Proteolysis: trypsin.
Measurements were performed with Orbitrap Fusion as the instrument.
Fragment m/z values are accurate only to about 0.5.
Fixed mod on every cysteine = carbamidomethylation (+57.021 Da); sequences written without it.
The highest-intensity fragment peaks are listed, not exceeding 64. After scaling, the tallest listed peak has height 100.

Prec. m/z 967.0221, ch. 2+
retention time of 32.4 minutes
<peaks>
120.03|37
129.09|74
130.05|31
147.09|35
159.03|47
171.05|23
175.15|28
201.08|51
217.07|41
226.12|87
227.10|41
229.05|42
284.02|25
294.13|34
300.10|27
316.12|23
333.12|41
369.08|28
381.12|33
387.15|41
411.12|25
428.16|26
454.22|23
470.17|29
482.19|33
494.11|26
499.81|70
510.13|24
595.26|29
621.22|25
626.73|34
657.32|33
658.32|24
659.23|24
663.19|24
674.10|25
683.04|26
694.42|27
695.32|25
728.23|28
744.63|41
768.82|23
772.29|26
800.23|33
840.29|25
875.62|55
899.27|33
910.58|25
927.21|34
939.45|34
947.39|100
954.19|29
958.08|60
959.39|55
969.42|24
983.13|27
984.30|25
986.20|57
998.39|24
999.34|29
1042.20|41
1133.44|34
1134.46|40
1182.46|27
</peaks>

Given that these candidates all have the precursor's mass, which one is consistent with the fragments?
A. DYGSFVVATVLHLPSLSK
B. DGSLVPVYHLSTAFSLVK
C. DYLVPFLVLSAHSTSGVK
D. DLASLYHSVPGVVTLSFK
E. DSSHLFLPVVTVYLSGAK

The answer is D. Matched b and y ions by option: 2 for A, 3 for B, 5 for C, 15 for D and 3 for E.

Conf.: firm
Peak identities:
mz,ion
147.09,y1
294.13,y2
381.12,y3
494.11,y4
595.26,y5
694.42,y6
947.39,y9
1133.44,y11
229.05,b2
300.10,b3
387.15,b4
663.19,b6
800.23,b7
986.20,b9
129.09,y1-18
369.08,b4-18
482.19,b5-18
201.08,a2
772.29,a7
958.08,precursor-18^2
120.03,imm F